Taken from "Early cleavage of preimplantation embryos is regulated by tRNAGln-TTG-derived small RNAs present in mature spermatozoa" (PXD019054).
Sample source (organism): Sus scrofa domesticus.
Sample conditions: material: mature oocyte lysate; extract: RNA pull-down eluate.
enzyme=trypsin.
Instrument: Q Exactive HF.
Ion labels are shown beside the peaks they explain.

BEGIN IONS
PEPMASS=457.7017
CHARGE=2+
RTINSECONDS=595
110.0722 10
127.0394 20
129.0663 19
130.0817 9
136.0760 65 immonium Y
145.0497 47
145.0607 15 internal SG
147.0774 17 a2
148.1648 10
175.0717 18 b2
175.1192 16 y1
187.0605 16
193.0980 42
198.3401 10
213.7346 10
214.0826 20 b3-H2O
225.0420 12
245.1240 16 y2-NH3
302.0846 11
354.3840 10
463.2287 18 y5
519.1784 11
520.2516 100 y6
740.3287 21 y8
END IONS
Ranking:
  SSGYGGGSSR | probable
Mods: none | Chemical formula: C35H55N13O16 | Monoisotopic mass: 913.3890 Da | Precursor error: -0.1 ppm | Explained intensity: 56% | Cleavages seen: 4 of 9 | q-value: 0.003 | Organism: Homo sapiens | Measured neutral mass: 913.389 Da | Specificity: one end was not made by the enzyme